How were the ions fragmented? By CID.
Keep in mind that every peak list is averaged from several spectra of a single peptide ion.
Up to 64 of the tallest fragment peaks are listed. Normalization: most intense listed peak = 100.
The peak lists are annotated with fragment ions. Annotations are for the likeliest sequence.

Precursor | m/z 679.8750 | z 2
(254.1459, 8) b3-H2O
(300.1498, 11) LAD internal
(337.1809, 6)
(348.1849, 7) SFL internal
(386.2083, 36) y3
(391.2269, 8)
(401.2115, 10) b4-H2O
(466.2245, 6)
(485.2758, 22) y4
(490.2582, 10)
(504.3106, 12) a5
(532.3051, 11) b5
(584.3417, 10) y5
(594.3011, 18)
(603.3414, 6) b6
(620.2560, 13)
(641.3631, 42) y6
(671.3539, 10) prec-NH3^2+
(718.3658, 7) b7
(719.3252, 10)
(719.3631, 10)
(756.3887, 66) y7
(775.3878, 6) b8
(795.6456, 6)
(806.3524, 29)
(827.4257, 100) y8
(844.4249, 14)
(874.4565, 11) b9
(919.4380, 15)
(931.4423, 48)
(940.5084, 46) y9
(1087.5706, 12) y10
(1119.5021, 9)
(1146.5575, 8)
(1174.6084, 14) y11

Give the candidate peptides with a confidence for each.
- IASFLADGVVPNR (prob. 0.99)

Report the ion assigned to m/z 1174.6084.
The signal at m/z 1174.6084 corresponds to y11, namely the last 11 residues (SFLADGVVPNR), charge 1+.

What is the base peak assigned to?
The ion at m/z 827.4257 is y8, corresponding to the last 8 residues (ADGVVPNR), charge 1+.